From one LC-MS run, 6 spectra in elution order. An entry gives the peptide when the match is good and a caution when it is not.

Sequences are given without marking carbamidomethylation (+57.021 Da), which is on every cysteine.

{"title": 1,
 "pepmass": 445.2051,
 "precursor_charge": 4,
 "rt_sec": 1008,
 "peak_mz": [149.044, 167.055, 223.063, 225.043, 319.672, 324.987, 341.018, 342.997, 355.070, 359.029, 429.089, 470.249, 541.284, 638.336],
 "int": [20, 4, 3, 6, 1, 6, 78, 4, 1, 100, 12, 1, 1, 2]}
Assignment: SDAGQTGHGANGSPAGTHR
Reliability: 0.60
Observed mass: 1776.791 Da
Assigned peaks: y6^2 at 319.672, y4 at 470.249, y5 at 541.284, y6 at 638.336

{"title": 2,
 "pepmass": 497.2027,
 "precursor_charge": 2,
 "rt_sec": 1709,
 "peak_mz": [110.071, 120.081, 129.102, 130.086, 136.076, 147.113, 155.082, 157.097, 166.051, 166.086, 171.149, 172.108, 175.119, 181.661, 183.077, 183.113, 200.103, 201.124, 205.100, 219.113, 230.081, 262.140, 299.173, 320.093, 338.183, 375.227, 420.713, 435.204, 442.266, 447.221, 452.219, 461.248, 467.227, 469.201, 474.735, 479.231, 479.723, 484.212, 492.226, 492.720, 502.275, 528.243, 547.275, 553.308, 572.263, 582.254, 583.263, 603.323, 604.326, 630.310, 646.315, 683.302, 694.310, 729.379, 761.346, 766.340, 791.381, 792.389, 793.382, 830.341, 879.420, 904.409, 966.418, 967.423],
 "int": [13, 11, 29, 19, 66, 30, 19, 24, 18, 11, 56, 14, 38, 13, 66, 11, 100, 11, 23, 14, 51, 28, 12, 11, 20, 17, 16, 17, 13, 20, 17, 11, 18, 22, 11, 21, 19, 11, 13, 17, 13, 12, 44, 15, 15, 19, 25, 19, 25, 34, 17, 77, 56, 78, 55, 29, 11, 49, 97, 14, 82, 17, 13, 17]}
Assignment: YM(ox)TDEYR
Reliability: 0.90
Protein's organism: Mycobacterium tuberculosis
Observed mass: 992.391 Da
Assigned peaks: imm(Y) at 136.076, y1 at 175.119, y2 at 338.183, y3 at 467.227, y4 at 582.254, y5 at 683.302, y6-CH4SO at 766.340, y6 at 830.341
Probably mixed in: AQVM(ox)GDLDK/2 at m/z 496.74, with y1 at 147.113, b2 at 200.103, y2 at 262.140, b3 at 299.173, y3 at 375.227, y5 at 547.275, y6 at 694.310, y7 at 793.382

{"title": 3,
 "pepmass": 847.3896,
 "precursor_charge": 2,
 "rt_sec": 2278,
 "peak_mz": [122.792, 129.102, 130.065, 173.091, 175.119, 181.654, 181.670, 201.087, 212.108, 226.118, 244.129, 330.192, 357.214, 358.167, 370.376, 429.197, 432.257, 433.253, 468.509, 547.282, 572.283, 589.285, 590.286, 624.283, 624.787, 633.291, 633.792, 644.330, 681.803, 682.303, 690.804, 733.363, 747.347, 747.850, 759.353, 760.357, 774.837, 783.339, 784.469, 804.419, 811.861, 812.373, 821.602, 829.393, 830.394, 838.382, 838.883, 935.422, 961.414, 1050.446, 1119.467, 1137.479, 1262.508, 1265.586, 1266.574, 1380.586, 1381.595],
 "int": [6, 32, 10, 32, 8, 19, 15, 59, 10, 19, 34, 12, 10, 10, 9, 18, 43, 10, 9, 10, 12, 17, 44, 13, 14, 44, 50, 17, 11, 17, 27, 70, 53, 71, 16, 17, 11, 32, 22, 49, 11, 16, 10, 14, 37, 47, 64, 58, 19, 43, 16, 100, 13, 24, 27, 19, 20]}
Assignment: AEIDKSDSDWDREK
Reliability: 0.99
Protein's organism: Mycobacterium tuberculosis
Observed mass: 1692.765 Da
Assigned peaks: y1-H2O at 129.102, a2 at 173.091, b2 at 201.087, internal DK at 244.129, internal IDK at 357.214, b4 at 429.197, y3 at 432.257, y4 at 547.282, y10-H2O^2 at 624.283, y10-H2O^2 iso1 at 624.787, y10^2 at 633.291, y10^2 iso1 at 633.792, b6 at 644.330, y11-H2O^2 at 681.803, y11-H2O^2 iso1 at 682.303, y11^2 at 690.804, y5 at 733.363, y12^2 at 747.347, y12^2 iso1 at 747.850, b7 at 759.353, y13^2 at 811.861, precursor-H2O^2 at 838.382, precursor-NH3^2 at 838.883, y7 at 935.422, b9 at 961.414, y8 at 1050.446, y9-H2O at 1119.467, y9 at 1137.479, b11 at 1262.508, y10 at 1265.586, y11 at 1380.586, y11 iso1 at 1381.595

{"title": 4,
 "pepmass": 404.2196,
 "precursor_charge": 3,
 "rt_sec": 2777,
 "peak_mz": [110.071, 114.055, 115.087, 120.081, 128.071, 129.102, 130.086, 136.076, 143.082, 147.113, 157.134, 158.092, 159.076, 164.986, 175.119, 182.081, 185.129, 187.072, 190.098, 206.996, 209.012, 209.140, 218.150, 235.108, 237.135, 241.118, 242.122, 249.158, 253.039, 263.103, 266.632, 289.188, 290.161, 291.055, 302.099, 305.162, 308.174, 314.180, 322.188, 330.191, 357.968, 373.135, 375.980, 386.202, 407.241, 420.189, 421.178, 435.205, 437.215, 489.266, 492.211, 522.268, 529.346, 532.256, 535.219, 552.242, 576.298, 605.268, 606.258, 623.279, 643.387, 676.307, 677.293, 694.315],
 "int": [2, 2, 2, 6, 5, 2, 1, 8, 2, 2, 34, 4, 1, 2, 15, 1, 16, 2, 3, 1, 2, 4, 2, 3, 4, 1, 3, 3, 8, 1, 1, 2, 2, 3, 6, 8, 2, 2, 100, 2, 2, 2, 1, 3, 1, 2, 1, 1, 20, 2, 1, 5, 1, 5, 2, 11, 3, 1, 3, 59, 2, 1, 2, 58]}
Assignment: HVAVDLSAEAAK
Reliability: 0.90
Protein's organism: Mycobacterium tuberculosis
Observed mass: 1209.637 Da
Assigned peaks: imm(H) at 110.071, y1-H2O at 129.102, y1-NH3 at 130.086, y1 at 147.113, a2 at 209.140, y2 at 218.150, b2 at 237.135, y3 at 289.188, b3-H2O at 290.161, b3 at 308.174, b4 at 407.241, y5 at 489.266, b5 at 522.268, y6 at 576.298
Probably mixed in: LAADDFR/2 at m/z 404.20, with y1 at 175.119, b2 at 185.129, y2 at 322.188, y3 at 437.215, y4 at 552.242, y5 at 623.279, y6 at 694.315

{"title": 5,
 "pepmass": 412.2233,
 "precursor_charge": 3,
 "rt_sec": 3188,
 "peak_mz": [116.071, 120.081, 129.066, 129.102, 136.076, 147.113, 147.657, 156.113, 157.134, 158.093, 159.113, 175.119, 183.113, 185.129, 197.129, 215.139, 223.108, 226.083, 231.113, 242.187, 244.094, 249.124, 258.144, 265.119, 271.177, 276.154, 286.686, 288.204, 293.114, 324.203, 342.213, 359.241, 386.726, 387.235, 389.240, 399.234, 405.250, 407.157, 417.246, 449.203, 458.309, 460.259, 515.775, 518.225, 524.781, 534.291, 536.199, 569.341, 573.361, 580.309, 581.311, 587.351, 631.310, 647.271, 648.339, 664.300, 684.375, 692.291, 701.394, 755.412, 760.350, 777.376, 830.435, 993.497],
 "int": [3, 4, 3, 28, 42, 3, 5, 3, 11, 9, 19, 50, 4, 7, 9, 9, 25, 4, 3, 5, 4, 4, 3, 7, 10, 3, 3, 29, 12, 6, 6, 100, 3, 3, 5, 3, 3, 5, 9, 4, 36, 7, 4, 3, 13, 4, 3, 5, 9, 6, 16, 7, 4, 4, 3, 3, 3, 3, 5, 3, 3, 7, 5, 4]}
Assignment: SVEFAEQIRR
Reliability: 0.98
Observed mass: 1233.648 Da
Assigned peaks: imm(F) at 120.081, y1-NH3 at 158.093, a2 at 159.113, y1 at 175.119, y4^2 at 286.686, y6^2 at 386.726, y7^2 at 460.259, y8-H2O^2 at 515.775, y8^2 at 524.781, y5-NH3 at 684.375, y6-NH3 at 755.412

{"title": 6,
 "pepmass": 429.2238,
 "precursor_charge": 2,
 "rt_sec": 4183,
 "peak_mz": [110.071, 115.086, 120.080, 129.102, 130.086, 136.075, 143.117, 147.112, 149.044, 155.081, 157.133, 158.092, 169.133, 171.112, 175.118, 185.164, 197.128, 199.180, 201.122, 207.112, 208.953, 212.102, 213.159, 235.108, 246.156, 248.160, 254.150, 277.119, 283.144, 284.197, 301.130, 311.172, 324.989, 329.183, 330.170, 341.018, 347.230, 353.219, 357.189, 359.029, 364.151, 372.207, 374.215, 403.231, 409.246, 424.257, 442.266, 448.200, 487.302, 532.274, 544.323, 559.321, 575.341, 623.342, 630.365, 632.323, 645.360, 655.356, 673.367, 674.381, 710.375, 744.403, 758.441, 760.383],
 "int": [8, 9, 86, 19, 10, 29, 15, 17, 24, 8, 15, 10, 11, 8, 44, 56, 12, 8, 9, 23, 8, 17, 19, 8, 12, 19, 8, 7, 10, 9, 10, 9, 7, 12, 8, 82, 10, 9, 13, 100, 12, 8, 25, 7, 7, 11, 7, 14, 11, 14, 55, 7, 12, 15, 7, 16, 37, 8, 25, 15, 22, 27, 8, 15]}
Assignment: FSFEVTK
Reliability: 0.99
Protein's organism: Mycobacterium tuberculosis
Observed mass: 856.433 Da
Assigned peaks: imm(F) at 120.080, y1-H2O at 129.102, y1-NH3 at 130.086, y1 at 147.112, a2 at 207.112, b2 at 235.108, y2 at 248.160, y3 at 347.230, y5 at 623.342, y6 at 710.375

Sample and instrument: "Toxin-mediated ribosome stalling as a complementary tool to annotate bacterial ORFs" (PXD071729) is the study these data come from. In terms of species, the sample is from Mycobacterium tuberculosis H37Rv. The study uses induction of the ribosome-stalling toxin VapC4 in Mycobacterium tuberculosis to find newly synthesized proteins and help annotate open reading frames. A vapC4 expression plasmid was induced (or not) with anhydrotetracycline in a parental strain and a vapBC4 deletion strain, and nascent proteins were labelled and enriched. Digest: trypsin. Data were collected on Orbitrap Eclipse.